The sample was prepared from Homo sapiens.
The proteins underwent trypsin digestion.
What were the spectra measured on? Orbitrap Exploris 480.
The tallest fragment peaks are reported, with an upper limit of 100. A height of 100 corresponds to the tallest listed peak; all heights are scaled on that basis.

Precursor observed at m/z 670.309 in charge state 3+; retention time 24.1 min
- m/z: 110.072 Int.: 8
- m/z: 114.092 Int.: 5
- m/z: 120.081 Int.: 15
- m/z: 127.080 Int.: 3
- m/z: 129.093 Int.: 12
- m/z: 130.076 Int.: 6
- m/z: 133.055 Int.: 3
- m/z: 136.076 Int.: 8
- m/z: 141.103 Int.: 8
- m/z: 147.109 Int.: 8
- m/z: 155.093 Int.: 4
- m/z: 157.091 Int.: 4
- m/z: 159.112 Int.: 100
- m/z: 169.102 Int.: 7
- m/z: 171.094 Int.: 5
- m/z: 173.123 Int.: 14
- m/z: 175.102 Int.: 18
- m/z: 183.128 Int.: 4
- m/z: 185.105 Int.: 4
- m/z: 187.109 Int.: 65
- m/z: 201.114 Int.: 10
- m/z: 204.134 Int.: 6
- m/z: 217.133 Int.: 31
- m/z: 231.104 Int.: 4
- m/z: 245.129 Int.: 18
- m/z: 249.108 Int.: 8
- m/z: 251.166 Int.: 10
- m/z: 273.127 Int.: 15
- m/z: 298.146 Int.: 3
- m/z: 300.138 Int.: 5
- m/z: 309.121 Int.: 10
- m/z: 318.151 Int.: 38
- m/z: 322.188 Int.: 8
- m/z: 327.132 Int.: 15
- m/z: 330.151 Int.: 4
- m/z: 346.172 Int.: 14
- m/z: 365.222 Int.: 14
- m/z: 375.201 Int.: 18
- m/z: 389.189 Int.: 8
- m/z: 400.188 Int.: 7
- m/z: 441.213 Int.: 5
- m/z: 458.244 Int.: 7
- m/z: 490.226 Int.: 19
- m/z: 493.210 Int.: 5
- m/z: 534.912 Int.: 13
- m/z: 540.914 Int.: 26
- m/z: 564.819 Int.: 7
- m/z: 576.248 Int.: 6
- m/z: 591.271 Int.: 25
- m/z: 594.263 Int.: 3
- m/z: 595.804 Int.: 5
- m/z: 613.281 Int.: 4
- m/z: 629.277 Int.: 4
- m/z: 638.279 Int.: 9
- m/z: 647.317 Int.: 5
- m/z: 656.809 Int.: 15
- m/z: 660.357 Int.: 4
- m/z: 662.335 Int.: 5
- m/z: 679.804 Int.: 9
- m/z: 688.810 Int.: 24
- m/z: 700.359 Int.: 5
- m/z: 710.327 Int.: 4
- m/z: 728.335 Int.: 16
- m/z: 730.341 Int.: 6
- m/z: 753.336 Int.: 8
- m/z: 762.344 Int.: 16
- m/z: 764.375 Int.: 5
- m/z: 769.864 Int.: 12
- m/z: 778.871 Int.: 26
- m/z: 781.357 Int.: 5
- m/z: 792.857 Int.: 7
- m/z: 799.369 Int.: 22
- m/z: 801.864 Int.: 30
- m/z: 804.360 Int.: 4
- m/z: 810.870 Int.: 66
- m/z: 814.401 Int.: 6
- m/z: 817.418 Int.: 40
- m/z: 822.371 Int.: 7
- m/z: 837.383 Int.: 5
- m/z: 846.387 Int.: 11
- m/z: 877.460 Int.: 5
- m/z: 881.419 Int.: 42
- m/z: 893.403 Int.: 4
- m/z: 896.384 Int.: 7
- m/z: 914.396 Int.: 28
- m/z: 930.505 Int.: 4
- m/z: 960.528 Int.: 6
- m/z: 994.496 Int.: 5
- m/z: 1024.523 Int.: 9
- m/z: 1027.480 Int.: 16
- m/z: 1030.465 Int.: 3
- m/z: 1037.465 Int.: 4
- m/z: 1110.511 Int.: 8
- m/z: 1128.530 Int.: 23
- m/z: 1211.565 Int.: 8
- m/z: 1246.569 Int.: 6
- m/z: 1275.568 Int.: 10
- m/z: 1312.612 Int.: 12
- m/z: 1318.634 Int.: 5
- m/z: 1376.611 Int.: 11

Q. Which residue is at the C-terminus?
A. That is lysine (K).

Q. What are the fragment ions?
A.
  204.134 y2+
  375.201 y4+
  490.226 y5+
  591.271 y6+
  728.335 y7+
  799.369 y8+
  400.188 y8++
  914.396 y9+
  1027.480 y10+
  1128.530 y11+
  1275.568 y12+
  638.279 y12++
  1376.611 y13+
  688.810 y13++
  762.344 y14++
  810.870 y15++
  187.109 b2+
  318.151 b3+
  389.189 b4+
  710.327 y7-H2O+
  781.357 y8-H2O+
  896.384 y9-H2O+
  1110.511 y11-H2O+
  1211.565 y12-CH4SO+
  629.277 y12-H2O++
  1312.612 y13-CH4SO+
  656.809 y13-CH4SO++
  679.804 y13-H2O++
  730.341 y14-CH4SO++
  753.336 y14-H2O++
  778.871 y15-CH4SO++
  801.864 y15-H2O++
  300.138 b3-H2O+
  159.112 a2+
  217.133 PF-CO internal
  245.129 PF internal
  493.210 PFTM[+15.9949] internal
  594.263 PFTM[+15.9949]T internal
  110.072 Imm-H
  120.081 Imm-F

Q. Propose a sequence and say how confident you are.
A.
- SVMAPFTM[+15.9949]TIDAHTN[+0.9840]GNGK, probable

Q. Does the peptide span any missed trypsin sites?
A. No missed cleavages.